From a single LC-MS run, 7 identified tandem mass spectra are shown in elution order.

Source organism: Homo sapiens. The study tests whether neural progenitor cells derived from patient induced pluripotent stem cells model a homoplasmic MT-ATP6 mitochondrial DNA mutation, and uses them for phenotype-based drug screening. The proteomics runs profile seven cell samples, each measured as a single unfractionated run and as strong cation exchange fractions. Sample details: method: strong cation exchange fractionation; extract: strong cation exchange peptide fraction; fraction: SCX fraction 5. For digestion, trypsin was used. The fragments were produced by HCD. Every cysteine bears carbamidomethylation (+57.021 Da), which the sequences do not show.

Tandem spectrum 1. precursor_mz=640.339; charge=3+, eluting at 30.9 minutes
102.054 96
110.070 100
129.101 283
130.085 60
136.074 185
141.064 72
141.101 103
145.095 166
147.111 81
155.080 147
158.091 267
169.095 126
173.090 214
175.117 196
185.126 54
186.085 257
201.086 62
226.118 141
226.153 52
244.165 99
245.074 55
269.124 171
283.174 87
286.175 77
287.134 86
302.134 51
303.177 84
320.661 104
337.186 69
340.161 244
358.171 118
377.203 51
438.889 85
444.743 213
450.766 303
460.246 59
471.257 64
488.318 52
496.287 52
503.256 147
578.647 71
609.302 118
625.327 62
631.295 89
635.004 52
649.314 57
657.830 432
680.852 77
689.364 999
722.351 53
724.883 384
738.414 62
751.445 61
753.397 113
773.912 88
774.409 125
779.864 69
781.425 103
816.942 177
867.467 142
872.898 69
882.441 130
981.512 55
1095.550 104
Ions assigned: 102.05 = immonium E; 110.07 = immonium H; 141.10 = internal-AP-CO; 145.10 = internal-AT-CO; 155.08 = internal-PG; 158.09 = a2; 169.10 = internal-AP; 173.09 = internal-AT; 175.12 = y1; 185.13 = internal-AL; 186.09 = b2; 201.09 = internal-AE; 226.12 = internal-APG; 269.12 = b3-H2O; 283.17 = internal-PGK; 286.18 = internal-TAL; 287.13 = b3; 303.18 = y3; 320.66 = y6++; 340.16 = b4-H2O; 358.17 = b4; 377.20 = y7++; 471.26 = b5; 496.29 = internal-PGKNV; 503.26 = y5; 578.65 = y17+++; 625.33 = internal-PGKNVE; 680.85 = y13-NH3++; 689.36 = y13++; 724.88 = y14++; 753.40 = y7; 781.43 = y15++; 816.94 = y16++; 867.47 = y17++; 882.44 = y8; 981.51 = y9; 1095.55 = y10
Proposed sequence: NATALAPGKNVEIHAEGAR
ID confidence: 99%
Alternative assignments: -
Protein: Obscurin (OBSCN, Q5VST9)
Position in protein: 2023-2041
Measured neutral mass: 1917.995 Da

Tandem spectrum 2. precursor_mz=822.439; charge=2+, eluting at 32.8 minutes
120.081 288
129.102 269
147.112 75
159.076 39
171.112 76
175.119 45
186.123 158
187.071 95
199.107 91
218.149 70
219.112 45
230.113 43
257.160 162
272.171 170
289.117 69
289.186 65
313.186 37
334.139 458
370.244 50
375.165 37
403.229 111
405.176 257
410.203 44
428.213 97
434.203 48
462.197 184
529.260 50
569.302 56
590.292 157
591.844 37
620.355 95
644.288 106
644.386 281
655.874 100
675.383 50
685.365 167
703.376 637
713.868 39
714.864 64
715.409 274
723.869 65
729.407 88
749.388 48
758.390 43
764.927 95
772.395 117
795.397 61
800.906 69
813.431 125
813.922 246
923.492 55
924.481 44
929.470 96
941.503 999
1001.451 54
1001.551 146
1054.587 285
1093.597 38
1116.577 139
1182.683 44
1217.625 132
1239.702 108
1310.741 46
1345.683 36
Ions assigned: 120.08 = immonium F; 129.10 = y1-H2O; 147.11 = y1; 159.08 = a2; 186.12 = internal-GK; 187.07 = b2; 218.15 = y2; 219.11 = internal-AF; 257.16 = internal-AGK; 289.19 = y3; 313.19 = internal-PSK; 334.14 = b3; 370.24 = internal-AGKL; 403.23 = y4; 405.18 = b4; 434.20 = a5; 462.20 = b5; 569.30 = internal-PSKNAA; 590.29 = b6; 591.84 = y11++; 620.36 = y12++; 655.87 = y13++; 675.38 = a7; 685.37 = b7-H2O; 703.38 = b7; 713.87 = b14++; 715.41 = y7; 729.41 = y14++; 749.39 = b15++; 764.93 = y15++; 813.43 = precursor-H2O++; 813.92 = precursor-NH3++; 923.49 = y9-H2O; 924.48 = y9-NH3; 929.47 = b9; 941.50 = y9; 1054.59 = y10; 1182.68 = y11; 1239.70 = y12; 1310.74 = y13
Proposed sequence: DAFAGKLPEPSKNAAK
ID confidence: 99%
Alternative assignments: -
Protein: Kelch-like protein 41 (KLHL41, O60662)
Position in protein: 257-272
Measured neutral mass: 1642.863 Da

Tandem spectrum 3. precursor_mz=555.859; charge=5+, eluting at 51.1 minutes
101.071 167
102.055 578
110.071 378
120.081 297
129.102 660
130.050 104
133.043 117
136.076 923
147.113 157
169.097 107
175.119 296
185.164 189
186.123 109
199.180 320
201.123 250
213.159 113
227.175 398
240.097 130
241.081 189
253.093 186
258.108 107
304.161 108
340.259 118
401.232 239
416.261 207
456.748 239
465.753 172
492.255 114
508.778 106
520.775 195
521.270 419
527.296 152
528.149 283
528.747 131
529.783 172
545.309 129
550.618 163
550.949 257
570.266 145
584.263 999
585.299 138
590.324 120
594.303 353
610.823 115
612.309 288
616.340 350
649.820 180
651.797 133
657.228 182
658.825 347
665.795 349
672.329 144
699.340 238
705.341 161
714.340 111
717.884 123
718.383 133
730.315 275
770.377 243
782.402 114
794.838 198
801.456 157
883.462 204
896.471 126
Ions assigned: 101.07 = immonium Q; 102.06 = immonium E; 110.07 = immonium H; 133.04 = immonium C(cam); 136.08 = immonium Y; 175.12 = y1; 186.12 = internal-GK; 199.18 = internal-LL-CO; 227.18 = internal-LL; 240.10 = internal-EQ-H2O; 253.09 = b2; 258.11 = internal-EQ; 401.23 = y7++; 416.26 = y3; 456.75 = y8-H2O++; 465.75 = y8++; 520.78 = y9-H2O++; 521.27 = y9-NH3++; 527.30 = y4-H2O; 528.15 = b4; 529.78 = y9++; 584.26 = b9++; 585.30 = y10-H2O++; 594.30 = y10++; 616.34 = y5; 649.82 = y11-H2O++; 658.83 = y11++; 665.80 = b10++; 714.34 = y12-H2O++; 730.32 = b11++; 794.84 = b12++; 801.46 = y7
Proposed sequence: HDCDLLREQYEEEQEGKAELQR
ID confidence: 99%
Alternative assignments: -
Measured neutral mass: 2774.259 Da

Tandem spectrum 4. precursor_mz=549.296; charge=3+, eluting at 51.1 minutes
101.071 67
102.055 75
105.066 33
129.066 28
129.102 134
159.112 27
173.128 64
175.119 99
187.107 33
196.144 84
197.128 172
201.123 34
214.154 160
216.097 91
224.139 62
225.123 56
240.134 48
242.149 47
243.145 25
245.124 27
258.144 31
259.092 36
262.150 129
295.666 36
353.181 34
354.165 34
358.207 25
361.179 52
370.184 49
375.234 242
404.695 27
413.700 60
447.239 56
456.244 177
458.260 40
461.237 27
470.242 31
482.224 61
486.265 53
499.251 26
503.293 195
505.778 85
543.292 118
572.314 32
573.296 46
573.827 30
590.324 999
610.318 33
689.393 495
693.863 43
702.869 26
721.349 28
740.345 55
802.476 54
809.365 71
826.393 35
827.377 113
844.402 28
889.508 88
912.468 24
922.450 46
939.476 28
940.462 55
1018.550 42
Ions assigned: 101.07 = a1; 102.06 = immonium E; 159.11 = internal-VS-CO; 173.13 = internal-SI-CO; 175.12 = y1; 187.11 = internal-VS; 201.12 = internal-SI; 214.15 = a2; 216.10 = internal-SQ; 224.14 = b2-H2O; 225.12 = b2-NH3; 240.13 = internal-EK-H2O; 242.15 = b2; 243.15 = y4-H2O++; 245.12 = y2-NH3; 258.14 = internal-EK; 259.09 = internal-EE; 262.15 = y2; 295.67 = y5++; 353.18 = b3-H2O; 354.17 = b3-NH3; 358.21 = y3-NH3; 370.18 = b6-H2O++; 375.23 = y3; 413.70 = b7-H2O++; 458.26 = internal-KESI; 470.24 = b8-H2O++; 482.22 = b4-H2O; 486.27 = y4-NH3; 503.29 = y4; 543.29 = precursor-H2O+++; 572.31 = y5-H2O; 573.30 = y5-NH3; 573.83 = y10++; 590.32 = y5; 610.32 = b5-H2O; 689.39 = y6; 693.86 = y12-H2O++; 702.87 = y12++; 740.35 = b6-NH3; 802.48 = y7; 826.39 = b7-H2O; 827.38 = b7-NH3; 844.40 = b7; 889.51 = y8; 939.48 = b8-H2O; 940.46 = b8-NH3; 1018.55 = y9
Proposed sequence: QLEEKESIVSQLSR
ID confidence: 99%
Alternative assignments: -
Protein: Myosin-3 (MYH3, P11055)
Position in protein: 1291-1304
Measured neutral mass: 1644.866 Da

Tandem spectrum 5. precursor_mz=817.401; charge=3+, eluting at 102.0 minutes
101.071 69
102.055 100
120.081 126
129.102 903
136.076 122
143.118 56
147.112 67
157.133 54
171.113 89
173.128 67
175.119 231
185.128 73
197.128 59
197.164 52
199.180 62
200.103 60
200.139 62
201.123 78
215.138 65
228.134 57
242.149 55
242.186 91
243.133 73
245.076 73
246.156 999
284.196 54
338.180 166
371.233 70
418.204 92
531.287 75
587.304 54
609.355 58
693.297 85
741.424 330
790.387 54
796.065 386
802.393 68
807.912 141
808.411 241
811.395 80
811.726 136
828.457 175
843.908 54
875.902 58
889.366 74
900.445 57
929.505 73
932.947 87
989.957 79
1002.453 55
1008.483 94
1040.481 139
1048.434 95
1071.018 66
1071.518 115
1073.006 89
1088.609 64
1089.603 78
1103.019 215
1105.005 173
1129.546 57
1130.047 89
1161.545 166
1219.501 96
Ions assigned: 101.07 = immonium Q; 102.06 = immonium E; 175.12 = y1; 242.19 = b2; 246.16 = y2; 338.18 = y6++; 371.23 = b3; 587.30 = b5; 790.39 = y7; 796.07 = precursor-CH4SO+++; 802.39 = y14++; 811.40 = precursor-H2O+++; 811.73 = precursor-NH3+++; 843.91 = y15-CH4SO++; 875.90 = y15++; 989.96 = y17++; 1008.48 = y18-CH4SO++; 1040.48 = y18++; 1073.01 = y19-CH4SO++; 1103.02 = b19++; 1105.01 = y19++; 1129.55 = y20-CH4SO++; 1130.05 = y20-CH4SO++ isotope; 1161.55 = y20++
Proposed sequence: KLETDLM[Oxidation]QLQSEVEDASRDAR
ID confidence: 99%
Alternative assignments: -
Protein: Myosin-3 (MYH3, P11055)
Position in protein: 1730-1750
Measured neutral mass: 2449.181 Da

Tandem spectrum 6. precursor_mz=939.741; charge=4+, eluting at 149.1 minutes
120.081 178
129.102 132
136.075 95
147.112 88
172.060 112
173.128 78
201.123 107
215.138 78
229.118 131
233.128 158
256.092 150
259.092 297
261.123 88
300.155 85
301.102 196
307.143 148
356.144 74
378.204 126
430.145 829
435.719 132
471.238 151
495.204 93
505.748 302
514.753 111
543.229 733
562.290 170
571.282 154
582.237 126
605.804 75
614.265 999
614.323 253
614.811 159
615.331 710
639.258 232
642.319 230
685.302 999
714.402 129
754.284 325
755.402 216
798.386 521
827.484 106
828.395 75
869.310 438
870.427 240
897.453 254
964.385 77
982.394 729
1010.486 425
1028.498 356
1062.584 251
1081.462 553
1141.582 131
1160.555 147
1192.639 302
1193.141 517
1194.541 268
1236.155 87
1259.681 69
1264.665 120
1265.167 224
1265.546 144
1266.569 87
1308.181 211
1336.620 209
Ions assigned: 129.10 = y1-H2O; 136.08 = immonium Y; 147.11 = y1; 300.16 = internal-ALD; 356.14 = internal-PEE; 378.20 = b7++; 435.72 = b8++; 471.24 = b9++; 505.75 = b10-H2O++; 514.75 = b10++; 562.29 = b11-H2O++; 571.28 = b5; 605.80 = b12-H2O++; 614.32 = a6; 614.81 = b12++; 615.33 = y5; 642.32 = b6; 714.40 = y6; 755.40 = b7; 827.48 = y7; 870.43 = b8; 1010.49 = b10-H2O; 1028.50 = b10; 1062.58 = y18++; 1141.58 = b11; 1192.64 = y20++; 1193.14 = y20++ isotope; 1236.16 = y21++; 1264.67 = y22++; 1265.17 = y22++ isotope; 1308.18 = y23++
Proposed sequence: RGDEIALDASISGSPYPTITWIKDENVIVPEEIK
ID confidence: 90%
Alternative assignments: -
Protein: Titin (TTN, Q8WZ42)
Position in protein: 15620-15653
Measured neutral mass: 3754.935 Da

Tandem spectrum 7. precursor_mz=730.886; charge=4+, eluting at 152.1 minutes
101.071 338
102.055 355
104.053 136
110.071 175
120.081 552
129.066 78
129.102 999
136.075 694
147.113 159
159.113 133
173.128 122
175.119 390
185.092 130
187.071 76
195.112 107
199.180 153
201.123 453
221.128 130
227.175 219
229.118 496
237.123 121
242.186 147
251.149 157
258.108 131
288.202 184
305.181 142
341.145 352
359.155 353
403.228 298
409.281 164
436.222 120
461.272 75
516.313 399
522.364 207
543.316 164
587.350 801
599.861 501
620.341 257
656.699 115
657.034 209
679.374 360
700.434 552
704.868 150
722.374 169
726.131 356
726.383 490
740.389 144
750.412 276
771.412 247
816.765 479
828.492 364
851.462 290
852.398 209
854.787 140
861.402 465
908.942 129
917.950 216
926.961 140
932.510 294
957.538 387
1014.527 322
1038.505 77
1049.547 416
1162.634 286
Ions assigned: 101.07 = immonium Q; 102.06 = a1; 110.07 = immonium H; 175.12 = y1; 187.07 = internal-DA; 201.12 = internal-LD-CO; 229.12 = internal-LD; 242.19 = internal-LK; 251.15 = internal-LH; 258.11 = internal-QE; 341.15 = b3-H2O; 359.16 = b3; 403.23 = y3; 516.31 = y4; 543.32 = y9++; 587.35 = y5; 599.86 = y10++; 656.70 = y17+++; 657.03 = y17+++ isotope; 700.43 = y6; 726.13 = precursor-H2O++++; 726.38 = precursor-NH3++++; 816.77 = y21+++; 828.49 = y7; 852.40 = b15-H2O++; 861.40 = b15++; 908.94 = b16-H2O++; 917.95 = b16++; 957.54 = y8
Proposed sequence: ETQLHLDDALRGQEDLKEQLAIVER via the M+1 peak
ID confidence: 90%
Alternative assignments: -
Protein: Myosin-8 (MYH8, P13535)
Position in protein: 1655-1679
Measured neutral mass: 2919.515 Da (M+1 peak)